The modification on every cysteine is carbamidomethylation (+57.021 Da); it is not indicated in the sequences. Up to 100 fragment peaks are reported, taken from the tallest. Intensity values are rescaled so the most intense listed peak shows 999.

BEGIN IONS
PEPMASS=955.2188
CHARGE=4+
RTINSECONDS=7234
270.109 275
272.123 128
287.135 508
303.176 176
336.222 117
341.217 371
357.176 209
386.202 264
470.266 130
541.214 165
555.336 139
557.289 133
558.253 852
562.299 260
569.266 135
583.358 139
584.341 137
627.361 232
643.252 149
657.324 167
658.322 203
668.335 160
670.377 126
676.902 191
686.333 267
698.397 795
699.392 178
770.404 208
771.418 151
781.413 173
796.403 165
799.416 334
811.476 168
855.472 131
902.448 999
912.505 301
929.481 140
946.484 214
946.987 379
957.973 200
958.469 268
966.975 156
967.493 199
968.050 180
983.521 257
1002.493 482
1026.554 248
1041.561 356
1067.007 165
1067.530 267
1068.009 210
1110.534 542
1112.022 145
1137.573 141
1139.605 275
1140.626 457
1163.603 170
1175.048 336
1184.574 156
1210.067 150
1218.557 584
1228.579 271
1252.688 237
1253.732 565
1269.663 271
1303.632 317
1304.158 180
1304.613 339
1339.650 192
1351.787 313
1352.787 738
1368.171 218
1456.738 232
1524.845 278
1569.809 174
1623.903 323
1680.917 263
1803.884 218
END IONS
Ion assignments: 270.109 int. PDG, 287.135 int. TGAG, 303.176 y3, 357.176 b3, 470.266 b4, 557.289 b5, 668.335 b6-H2O, 686.333 b6, 698.397 y7, 771.418 a7, 781.413 b7-H2O, 796.403 y15(2+), 799.416 b7, 811.476 y8, 902.448 y17(2+), 912.505 b8, 957.973 y18-H2O(2+), 958.469 y18-NH3(2+), 966.975 y18(2+), 1002.493 y19(2+), 1041.561 y10, 1067.007 y20(2+), 1110.534 y21(2+), 1175.048 y22(2+), 1210.067 y23-NH3(2+), 1218.557 y23(2+), 1269.663 b13, 1303.632 y25(2+), 1803.884 y17
Matches:
  LQDISELLATGAGLSESEAEPDGEHNITELPQAVAGR (99%)
Modified residues: none | Observed mass: 3816.846 Da

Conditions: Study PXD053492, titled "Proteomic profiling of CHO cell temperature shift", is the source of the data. Species sampled: Cricetulus griseus. Conditions of this sample: strain: CHO-K1 (monoclonal antibody producing); material: cells; medium: SFM-II; treatment: temperature shift to 31 °C. The digest was prepared with trypsin. The instrument was Orbitrap Eclipse, and the fragmentation method was HCD.